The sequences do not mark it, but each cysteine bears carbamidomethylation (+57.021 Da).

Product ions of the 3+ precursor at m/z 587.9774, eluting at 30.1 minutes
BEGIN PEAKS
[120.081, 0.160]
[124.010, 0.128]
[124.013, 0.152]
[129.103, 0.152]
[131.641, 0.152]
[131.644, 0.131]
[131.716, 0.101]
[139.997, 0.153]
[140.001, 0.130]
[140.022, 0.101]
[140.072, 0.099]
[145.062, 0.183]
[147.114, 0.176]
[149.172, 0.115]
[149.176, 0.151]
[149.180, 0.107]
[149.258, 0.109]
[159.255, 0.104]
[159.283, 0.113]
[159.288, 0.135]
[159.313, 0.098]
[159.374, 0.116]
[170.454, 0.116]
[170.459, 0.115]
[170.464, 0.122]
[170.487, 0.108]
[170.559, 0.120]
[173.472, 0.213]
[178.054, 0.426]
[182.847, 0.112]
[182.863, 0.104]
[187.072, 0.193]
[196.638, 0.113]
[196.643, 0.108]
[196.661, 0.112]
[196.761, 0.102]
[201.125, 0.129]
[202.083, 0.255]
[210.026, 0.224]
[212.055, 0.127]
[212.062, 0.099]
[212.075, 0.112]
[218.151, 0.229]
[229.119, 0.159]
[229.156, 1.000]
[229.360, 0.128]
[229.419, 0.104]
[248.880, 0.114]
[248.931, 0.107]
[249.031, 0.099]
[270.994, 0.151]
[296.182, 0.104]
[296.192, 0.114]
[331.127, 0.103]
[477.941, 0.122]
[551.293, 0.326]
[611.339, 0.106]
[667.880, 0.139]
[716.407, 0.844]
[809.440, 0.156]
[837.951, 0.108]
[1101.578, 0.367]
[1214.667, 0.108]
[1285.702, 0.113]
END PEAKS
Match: SGGEPLFRPDIFDIAK 99%
Modified residues: none | Elemental formula: C81H124N20O24 | Explained intensity: 26% | Cleavages seen: 8 of 15 | Measured neutral mass: 1760.910 Da
Interpreted peaks:
BEGIN PEAKS
[120.081, 0.160] "Imm-F"
[124.010, 0.128] "?"
[124.013, 0.152] "?"
[129.103, 0.152] "y1-H2O"
[131.641, 0.152] "?"
[131.644, 0.131] "?"
[131.716, 0.101] "?"
[139.997, 0.153] "?"
[140.001, 0.130] "?"
[140.022, 0.101] "?"
[140.072, 0.099] "?"
[145.062, 0.183] "b2"
[147.114, 0.176] "y1"
[149.172, 0.115] "?"
[149.176, 0.151] "?"
[149.180, 0.107] "?"
[149.258, 0.109] "?"
[159.255, 0.104] "?"
[159.283, 0.113] "?"
[159.288, 0.135] "?"
[159.313, 0.098] "?"
[159.374, 0.116] "?"
[170.454, 0.116] "?"
[170.459, 0.115] "?"
[170.464, 0.122] "?"
[170.487, 0.108] "?"
[170.559, 0.120] "?"
[173.472, 0.213] "?"
[178.054, 0.426] "?"
[182.847, 0.112] "?"
[182.863, 0.104] "?"
[187.072, 0.193] "?"
[196.638, 0.113] "?"
[196.643, 0.108] "?"
[196.661, 0.112] "?"
[196.761, 0.102] "?"
[201.125, 0.129] "y2-NH3"
[202.083, 0.255] "b3"
[210.026, 0.224] "?"
[212.055, 0.127] "?"
[212.062, 0.099] "?"
[212.075, 0.112] "?"
[218.151, 0.229] "y2"
[229.119, 0.159] "?"
[229.156, 1.000] "?"
[229.360, 0.128] "?"
[229.419, 0.104] "?"
[248.880, 0.114] "?"
[248.931, 0.107] "?"
[249.031, 0.099] "?"
[270.994, 0.151] "?"
[296.182, 0.104] "?"
[296.192, 0.114] "?"
[331.127, 0.103] "b4"
[477.941, 0.122] "?"
[551.293, 0.326] "?"
[611.339, 0.106] "y10++"
[667.880, 0.139] "y11++"
[716.407, 0.844] "y12++"
[809.440, 0.156] "y14++"
[837.951, 0.108] "y15++"
[1101.578, 0.367] "?"
[1214.667, 0.108] "?"
[1285.702, 0.113] "?"
END PEAKS

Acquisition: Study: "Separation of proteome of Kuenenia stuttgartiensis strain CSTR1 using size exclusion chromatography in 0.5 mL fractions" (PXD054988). Derived from Candidatus Kuenenia stuttgartensis. Cell extract of the anammox bacterium Kuenenia stuttgartiensis strain CSTR1 was separated by size exclusion chromatography into 0.5 mL fractions. Each fraction and the crude extract were analysed by shotgun proteomics to map protein elution profiles. Conditions of this sample: run type: fraction series; strain: CSTR1; material: cell extract; extract: size exclusion fraction F18 (0.5 mL); fraction: F18. Proteolysis: trypsin. Spectra were recorded on Orbitrap Fusion using HCD fragmentation.